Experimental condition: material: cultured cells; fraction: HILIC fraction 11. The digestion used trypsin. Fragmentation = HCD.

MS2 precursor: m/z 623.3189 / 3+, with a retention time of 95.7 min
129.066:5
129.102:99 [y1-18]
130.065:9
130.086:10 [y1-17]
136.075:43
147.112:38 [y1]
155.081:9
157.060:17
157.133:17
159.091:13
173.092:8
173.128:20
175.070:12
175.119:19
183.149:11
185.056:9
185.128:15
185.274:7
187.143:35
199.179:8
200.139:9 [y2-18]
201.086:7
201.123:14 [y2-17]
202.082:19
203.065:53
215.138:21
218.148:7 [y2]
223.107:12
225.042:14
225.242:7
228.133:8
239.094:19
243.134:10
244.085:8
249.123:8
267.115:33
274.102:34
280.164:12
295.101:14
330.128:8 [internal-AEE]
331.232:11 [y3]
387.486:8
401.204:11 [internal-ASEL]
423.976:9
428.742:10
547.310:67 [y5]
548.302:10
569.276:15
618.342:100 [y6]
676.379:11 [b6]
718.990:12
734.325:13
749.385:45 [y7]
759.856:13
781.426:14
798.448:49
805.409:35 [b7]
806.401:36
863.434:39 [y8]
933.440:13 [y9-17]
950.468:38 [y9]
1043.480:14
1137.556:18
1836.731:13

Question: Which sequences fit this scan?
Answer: VKFTAEELSNMASELAK
ID confidence: confident
Competing matches: none in contention